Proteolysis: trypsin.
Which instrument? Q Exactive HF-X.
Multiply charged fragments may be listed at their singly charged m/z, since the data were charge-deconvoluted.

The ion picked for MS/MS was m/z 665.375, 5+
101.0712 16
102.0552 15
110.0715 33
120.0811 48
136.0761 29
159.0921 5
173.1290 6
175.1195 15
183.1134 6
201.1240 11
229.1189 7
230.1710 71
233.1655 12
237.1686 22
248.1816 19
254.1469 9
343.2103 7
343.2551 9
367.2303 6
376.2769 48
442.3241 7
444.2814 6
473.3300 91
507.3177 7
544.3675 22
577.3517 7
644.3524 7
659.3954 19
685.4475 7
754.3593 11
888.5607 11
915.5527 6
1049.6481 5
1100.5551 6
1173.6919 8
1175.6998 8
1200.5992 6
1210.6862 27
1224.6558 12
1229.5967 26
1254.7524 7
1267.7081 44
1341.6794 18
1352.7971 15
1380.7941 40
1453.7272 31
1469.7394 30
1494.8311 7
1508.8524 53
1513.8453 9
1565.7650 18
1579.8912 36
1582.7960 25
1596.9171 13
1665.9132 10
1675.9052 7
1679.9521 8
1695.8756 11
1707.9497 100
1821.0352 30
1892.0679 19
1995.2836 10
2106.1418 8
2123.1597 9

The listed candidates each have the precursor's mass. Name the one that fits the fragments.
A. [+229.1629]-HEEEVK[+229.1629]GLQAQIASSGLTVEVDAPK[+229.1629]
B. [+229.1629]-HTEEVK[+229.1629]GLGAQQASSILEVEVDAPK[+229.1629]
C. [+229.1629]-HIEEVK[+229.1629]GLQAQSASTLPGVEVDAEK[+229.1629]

Option A: [+229.1629]-HEEEVK[+229.1629]GLQAQIASSGLTVEVDAPK[+229.1629]. The b and y ions that match come to 16 for A, 7 for B and 2 for C.

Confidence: confident
Annotation: 1707.9497 b11, 473.3300 y2, 230.1710 intact tag, 1508.8524 b9, 376.2769 y1, 1267.7081 b7, 1380.7941 b8, 1579.8912 b10, 110.0715 immonium H, 1821.0352 b12, 1210.6862 b6, 237.1686 y2^2+, 544.3675 y3, 659.3954 y4, 1892.0679 b13, 101.0712 immonium Q, 1352.7971 a8, 102.0552 immonium E, 201.1240 int. TV, 754.3593 b4, 2123.1597 b16, 2106.1418 b16-NH3, 1679.9521 a11, 229.1189 int. EV, 173.1290 int. TV-CO, 183.1134 int. TV-H2O, 367.2303 b1